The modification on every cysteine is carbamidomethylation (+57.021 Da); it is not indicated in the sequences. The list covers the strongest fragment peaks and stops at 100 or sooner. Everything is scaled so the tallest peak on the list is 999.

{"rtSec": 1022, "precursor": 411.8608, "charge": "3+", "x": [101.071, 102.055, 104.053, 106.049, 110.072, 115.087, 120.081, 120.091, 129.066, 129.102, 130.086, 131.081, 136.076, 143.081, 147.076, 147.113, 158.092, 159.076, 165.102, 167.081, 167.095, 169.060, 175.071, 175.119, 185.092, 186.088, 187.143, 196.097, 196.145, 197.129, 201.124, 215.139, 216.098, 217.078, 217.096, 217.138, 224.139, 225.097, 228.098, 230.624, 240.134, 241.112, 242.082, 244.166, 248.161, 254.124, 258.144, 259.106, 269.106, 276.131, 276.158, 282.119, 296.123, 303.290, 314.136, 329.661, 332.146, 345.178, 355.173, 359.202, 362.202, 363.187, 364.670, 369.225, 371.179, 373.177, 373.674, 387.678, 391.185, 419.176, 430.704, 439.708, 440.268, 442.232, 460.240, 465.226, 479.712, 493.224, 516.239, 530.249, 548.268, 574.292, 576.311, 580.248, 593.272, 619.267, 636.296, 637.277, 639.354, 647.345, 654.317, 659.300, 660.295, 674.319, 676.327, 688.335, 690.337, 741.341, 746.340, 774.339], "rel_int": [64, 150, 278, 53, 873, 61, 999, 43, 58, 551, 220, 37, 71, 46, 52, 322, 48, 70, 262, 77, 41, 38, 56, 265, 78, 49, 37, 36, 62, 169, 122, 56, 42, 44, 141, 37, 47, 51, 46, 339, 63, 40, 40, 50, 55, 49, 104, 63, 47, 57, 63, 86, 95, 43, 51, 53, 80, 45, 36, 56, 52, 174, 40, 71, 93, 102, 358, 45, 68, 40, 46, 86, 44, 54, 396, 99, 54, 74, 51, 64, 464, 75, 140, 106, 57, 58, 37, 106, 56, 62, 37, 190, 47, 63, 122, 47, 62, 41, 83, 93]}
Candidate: [Gln->pyro-Glu]-QLMHSGHPSEK, 99%
Mods: cyclisation to pyroglutamate on the N-terminus
Molecular formula: C52H80N16O17S
Calculated monoisotopic mass: 1232.5608 Da
Precursor mass error: -0.2 ppm
Bond coverage: 8 of 10
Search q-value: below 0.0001
Protein's organism: Homo sapiens
Observed mass: 1232.561 Da
Residues the ladder does not order: Q1-M3
Matched peaks: [(110.07, "immonium H"), (129.10, "y1-H2O+"), (460.24, "y4+"), (230.62, "y4++"), (147.11, "y1+"), (104.05, "immonium M"), (130.09, "y1-NH3+"), (363.19, "y3+"), (197.13, "a2+"), (102.06, "immonium E"), (637.28, "b6+"), (580.25, "b5+"), (258.14, "y2-H2O+"), (465.23, "a4+"), (296.12, "int PSE-H2O"), (774.34, "b7+"), (371.18, "y7++"), (439.71, "y8++"), (282.12, "b5-NH3++"), (746.34, "a7+"), (493.22, "b4+"), (101.07, "immonium Q"), (276.16, "y2+"), (619.27, "b6-H2O+"), (442.23, "y4-H2O+"), (479.71, "b9++"), (314.14, "int PSE"), (430.70, "y8-H2O++"), (387.68, "b7++"), (345.18, "y3-H2O+"), (741.34, "y7+"), (419.18, "int HSGH"), (654.32, "y6+")]

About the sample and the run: Derived from Homo sapiens. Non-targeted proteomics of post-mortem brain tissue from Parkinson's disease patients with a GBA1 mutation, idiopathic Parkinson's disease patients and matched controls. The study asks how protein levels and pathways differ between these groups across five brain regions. Experimental condition: material: brain tissue; clinical group: idiopathic Parkinson's disease. Proteins were digested with trypsin. The peptide ions were fragmented by HCD; the mass spectrometer was Q Exactive HF.